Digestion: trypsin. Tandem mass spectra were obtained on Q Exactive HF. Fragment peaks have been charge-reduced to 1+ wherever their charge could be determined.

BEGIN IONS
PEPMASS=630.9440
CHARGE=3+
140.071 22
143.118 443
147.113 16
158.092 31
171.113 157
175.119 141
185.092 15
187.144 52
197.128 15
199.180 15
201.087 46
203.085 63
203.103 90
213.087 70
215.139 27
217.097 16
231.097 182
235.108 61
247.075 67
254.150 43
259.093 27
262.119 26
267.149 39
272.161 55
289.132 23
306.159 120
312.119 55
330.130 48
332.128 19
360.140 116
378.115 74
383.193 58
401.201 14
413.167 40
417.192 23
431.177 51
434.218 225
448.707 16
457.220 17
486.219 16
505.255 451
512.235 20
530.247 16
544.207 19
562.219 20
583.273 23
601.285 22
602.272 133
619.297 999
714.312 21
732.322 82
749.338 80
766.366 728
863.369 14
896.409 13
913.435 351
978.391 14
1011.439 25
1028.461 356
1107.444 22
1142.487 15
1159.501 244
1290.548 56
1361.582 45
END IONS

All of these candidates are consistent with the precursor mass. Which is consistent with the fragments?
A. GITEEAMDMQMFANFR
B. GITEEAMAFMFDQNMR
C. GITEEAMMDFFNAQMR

C, sequence GITEEAMMDFFNAQMR. b and y ions that find a matching peak: 13 for A, 11 for B and 20 for C.

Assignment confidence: high
Peaks accounted for:
* 619.30 = y5
* 766.37 = y6
* 505.26 = y4
* 143.12 = a2
* 1028.46 = y8
* 913.44 = y7
* 1159.50 = y9
* 434.22 = y3
* 231.10 = TE internal
* 171.11 = b2
* 175.12 = y1
* 602.27 = y5-NH3
* 306.16 = y2
* 360.14 = TEE internal
* 203.10 = TE-CO internal
* 732.32 = b7
* 749.34 = y6-NH3
* 378.12 = MMD internal
* 213.09 = TE-H2O internal
* 247.08 = MD internal
* 203.09 = AM internal
* 383.19 = b4-H2O
* 1290.55 = y10
* 272.16 = b3
* 312.12 = EEA-H2O internal
* 187.14 = IT-CO internal
* 431.18 = TEEA internal
* 330.13 = EEA internal
* 201.09 = EA internal
* 1361.58 = y11
* 254.15 = b3-H2O
* 158.09 = y1-NH3
* 215.14 = IT internal
* 259.09 = EE internal
* 262.12 = FN internal
* 1011.44 = y8-NH3
* 289.13 = y2-NH3
* 417.19 = y3-NH3
* 583.27 = b6-H2O
* 1107.44 = b10-H2O
* 601.29 = b6
* 714.31 = b7-H2O
* 512.24 = b5-H2O
* 332.13 = EAM internal
* 457.22 = y7++
* 530.25 = b5
* 448.71 = y7-NH3++
* 197.13 = IT-H2O internal
* 978.39 = b9
* 863.37 = b8
* 401.20 = b4
* 896.41 = y7-NH3